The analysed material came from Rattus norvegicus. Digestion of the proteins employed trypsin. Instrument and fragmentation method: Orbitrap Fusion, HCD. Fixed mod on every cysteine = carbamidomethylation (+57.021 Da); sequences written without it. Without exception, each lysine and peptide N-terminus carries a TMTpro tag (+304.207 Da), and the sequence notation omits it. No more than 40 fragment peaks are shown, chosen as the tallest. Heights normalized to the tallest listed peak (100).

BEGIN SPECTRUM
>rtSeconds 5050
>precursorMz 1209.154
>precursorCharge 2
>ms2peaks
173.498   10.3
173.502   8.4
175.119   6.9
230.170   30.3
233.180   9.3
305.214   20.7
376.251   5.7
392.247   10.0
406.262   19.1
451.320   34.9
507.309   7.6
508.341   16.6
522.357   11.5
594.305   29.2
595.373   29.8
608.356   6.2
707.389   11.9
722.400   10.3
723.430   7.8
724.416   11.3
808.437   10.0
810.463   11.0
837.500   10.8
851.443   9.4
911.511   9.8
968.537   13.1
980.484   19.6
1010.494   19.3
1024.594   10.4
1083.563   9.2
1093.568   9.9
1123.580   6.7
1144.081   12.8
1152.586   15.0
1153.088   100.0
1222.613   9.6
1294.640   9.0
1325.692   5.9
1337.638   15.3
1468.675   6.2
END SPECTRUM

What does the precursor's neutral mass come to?
2416.293 Da [(m/z − 1.00728) × 2].

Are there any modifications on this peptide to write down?
No, there is none to report.

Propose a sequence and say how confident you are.
  SSDLTSDLGNVLTSSNAK, confident, 99%

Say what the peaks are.
305.21 [whole tag] | 392.25 [b1] | 451.32 [y1] | 522.36 [y2] | 594.31 [b3] | 707.39 [b4] | 723.43 [y4] | 808.44 [b5] | 810.46 [y5] | 911.51 [y6] | 1010.49 [b7] | 1024.59 [y7] | 1123.58 [b8] | 1294.64 [b10]

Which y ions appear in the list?
y1, y2, y4, y5, y6 and y7.

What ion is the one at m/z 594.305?
The signal at m/z 594.305 corresponds to b3, namely the first 3 residues (SSD), charge 1+.

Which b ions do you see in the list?
b1, b3, b4, b5, b7, b8 and b10.

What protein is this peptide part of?
Acyl-CoA-binding domain-containing protein 5 (Acbd5, A0FKI7), residues 159 to 176; number of other genes with the same peptide: 2.